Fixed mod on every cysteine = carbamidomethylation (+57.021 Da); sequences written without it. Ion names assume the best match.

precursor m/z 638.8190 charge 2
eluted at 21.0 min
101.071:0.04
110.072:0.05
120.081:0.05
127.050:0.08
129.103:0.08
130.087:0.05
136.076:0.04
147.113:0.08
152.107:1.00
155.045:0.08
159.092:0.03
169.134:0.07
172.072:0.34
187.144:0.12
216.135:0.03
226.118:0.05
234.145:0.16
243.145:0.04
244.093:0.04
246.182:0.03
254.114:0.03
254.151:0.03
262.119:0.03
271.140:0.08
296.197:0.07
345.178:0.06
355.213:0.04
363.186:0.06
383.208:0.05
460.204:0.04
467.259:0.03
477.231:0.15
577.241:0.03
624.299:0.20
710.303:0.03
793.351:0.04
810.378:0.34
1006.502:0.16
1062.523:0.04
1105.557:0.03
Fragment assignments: y1 147.113, y2 234.145, y3 363.186, y4 477.231, y5 624.299, y6 810.378, y7 1006.502, y8 1105.557, b2 172.072, b3 271.140, b4 467.259, y1-H2O 129.103, y1-NH3 130.087, y2-H2O 216.135, y3-H2O 345.178, y4-NH3 460.204, y6-NH3 793.351, b2-NH3 155.045, b3-NH3 254.114, a3 243.145, NE internal 244.093, FN internal 262.119, VK(cr) internal 296.197, K(cr)W-CO internal 355.213, K(cr)W internal 383.208, WFNE internal 577.241, imm. F 120.081, imm. W 159.092
Proposed peptide: GNVK(cr)WFNESK
Estimated probability: 99%
Calculated monoisotopic mass: 1275.6248 Da; Cleavages seen: 8 of 9; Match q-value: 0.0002; Observed mass: 1275.623 Da; Order taken from the database: G1-N2

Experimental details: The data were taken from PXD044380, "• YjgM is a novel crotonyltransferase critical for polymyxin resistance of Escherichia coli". Derived from Escherichia coli. Experimental condition: material: whole-cell protein; genotype: wild type; extract: crotonyl-lysine peptide enrichment. The digest was prepared with trypsin. Data were collected with HCD fragmentation on Q Exactive.